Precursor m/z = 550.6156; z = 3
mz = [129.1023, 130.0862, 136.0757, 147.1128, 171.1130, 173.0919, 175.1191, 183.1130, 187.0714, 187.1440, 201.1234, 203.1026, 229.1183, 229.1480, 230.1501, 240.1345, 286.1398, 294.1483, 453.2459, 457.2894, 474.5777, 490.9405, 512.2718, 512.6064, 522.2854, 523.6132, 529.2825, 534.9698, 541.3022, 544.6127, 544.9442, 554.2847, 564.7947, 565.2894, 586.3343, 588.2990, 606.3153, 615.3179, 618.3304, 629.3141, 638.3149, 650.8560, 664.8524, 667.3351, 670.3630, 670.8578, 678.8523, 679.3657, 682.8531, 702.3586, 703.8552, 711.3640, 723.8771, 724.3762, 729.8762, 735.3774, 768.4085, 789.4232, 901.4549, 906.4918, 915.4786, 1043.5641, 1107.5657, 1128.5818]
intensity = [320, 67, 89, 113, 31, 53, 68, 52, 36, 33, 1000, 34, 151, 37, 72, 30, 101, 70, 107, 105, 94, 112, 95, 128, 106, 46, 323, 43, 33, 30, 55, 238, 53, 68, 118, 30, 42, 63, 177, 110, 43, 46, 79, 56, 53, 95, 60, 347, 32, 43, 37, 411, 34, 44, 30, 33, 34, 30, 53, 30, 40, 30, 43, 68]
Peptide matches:
#1 DLGEKPFRADQVM[Oxidation]K (very strong, 99%)
Chemical formula: C71H116N20O23S
Error: +0.4 ppm
Bond coverage: 9 of 13
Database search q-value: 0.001
Taxon: Escherichia coli
Observed mass: 1648.825 Da
Order not fixed by the main ion series: P6-D10
Peak assignments:
m/z 147.11: y1+
m/z 294.15: y2+
m/z 1107.57: y9+
m/z 554.28: y9++
m/z 618.33: y10++
m/z 682.85: y11++
m/z 711.36: y12++
m/z 474.58: y12+++
m/z 512.27: y13+++
m/z 229.12: b2+
m/z 286.14: b3+
m/z 565.29: b10++
m/z 629.31: b11++
m/z 678.85: b12++
m/z 129.10: y1-H2O+
m/z 130.09: y1-NH3+
m/z 230.15: y2-CH4SO+
m/z 1043.56: y9-CH4SO+
m/z 522.29: y9-CH4SO++
m/z 586.33: y10-CH4SO++
m/z 650.86: y11-CH4SO++
m/z 679.37: y12-CH4SO++
m/z 702.36: y12-H2O++
m/z 201.12: a2+
m/z 529.28: precursor-CH4SO+++
m/z 544.61: precursor-H2O+++
m/z 544.94: precursor-NH3+++
m/z 171.11: LG internal
m/z 187.07: GE internal
m/z 512.61: y13+++ iso1

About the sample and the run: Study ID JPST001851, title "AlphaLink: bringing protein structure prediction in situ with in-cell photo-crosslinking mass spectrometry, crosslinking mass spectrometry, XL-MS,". Taxon: Escherichia coli. Sample details: run type: fraction series; strain: K12; material: cells; treatment: photo-leucine labelling and in-cell UV crosslinking; dose: 0.75 mM photo-leucine; time: 22 h growth; medium: M9 minimal medium with 0.2% glucose; extract: membrane fraction, crosslinked peptides enriched by SCX and SEC; fraction: SCX20_SEC10. Digestion of the proteins employed trypsin. The instrument used was Orbitrap Fusion Lumos.